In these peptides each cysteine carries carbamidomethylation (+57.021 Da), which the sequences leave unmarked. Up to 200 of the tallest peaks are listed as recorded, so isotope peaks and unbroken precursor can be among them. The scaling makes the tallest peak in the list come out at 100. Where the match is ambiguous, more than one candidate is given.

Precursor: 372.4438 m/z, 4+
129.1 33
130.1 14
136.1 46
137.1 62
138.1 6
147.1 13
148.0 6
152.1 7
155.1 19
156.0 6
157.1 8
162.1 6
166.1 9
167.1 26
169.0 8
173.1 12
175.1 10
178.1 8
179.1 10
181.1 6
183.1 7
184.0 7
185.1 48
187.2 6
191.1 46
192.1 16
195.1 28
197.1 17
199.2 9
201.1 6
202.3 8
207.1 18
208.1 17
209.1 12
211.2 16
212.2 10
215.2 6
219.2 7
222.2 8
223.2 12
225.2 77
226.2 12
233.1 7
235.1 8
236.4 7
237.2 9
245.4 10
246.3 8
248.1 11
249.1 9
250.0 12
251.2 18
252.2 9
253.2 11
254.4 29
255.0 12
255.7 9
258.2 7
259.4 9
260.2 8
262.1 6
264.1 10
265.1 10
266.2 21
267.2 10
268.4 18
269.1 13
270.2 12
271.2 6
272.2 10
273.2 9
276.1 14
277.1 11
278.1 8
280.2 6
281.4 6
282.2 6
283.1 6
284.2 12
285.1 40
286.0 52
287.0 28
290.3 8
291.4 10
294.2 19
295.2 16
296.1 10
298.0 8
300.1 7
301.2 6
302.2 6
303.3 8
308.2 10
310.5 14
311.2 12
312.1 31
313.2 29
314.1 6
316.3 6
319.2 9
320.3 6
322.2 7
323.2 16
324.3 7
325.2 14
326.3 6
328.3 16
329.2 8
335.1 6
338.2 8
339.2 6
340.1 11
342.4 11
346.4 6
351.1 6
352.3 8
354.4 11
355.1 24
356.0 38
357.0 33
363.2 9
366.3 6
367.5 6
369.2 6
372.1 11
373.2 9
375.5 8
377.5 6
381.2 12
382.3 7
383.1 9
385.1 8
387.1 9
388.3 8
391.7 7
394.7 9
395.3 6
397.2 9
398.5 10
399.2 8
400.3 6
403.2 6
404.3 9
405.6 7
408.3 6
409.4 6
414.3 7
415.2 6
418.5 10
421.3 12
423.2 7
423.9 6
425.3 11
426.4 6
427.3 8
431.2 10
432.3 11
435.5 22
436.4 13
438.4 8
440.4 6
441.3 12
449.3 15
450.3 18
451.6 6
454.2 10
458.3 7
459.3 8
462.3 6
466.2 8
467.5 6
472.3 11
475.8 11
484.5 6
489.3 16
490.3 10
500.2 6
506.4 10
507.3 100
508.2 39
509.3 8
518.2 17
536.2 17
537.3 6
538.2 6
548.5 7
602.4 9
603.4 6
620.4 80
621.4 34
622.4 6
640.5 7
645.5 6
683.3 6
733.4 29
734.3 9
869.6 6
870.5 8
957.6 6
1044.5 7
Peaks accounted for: y(1)-H2O 167.1; y(1) 185.1; a(2) 191.1; b(2)-H2O 201.1; b(2) 219.2; y(2) 313.2; y(3) 450.3; y(4) 507.3; y(4) isotope 508.2; y(5)-H2O 602.4; y(5) 620.4; y(5) isotope 621.4; y(6) 733.4; y(6) isotope 734.3; y(7) 870.5; y(8) 957.6; y(9) 1044.5
Possible sequences:
1. AFSHSSHLIGHQR(+10.01) (prob. 0.99)
Mass error: -0.2 ppm
Share of listed intensity explained: 19%
Cleavages seen: 10 of 12
From protein: Zinc finger protein with KRAB and SCAN domains 8 (ZKSCAN8, Q15776)
Taxon: Homo sapiens
Precursor neutral mass: 1485.746 Da

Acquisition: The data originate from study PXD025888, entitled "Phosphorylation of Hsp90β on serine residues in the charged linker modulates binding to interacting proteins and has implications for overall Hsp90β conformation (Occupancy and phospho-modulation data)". Species of origin: Homo sapiens. The instrument in this experiment was Orbitrap Fusion. Low-resolution MS/MS; allow 0.5 m/z on fragment masses.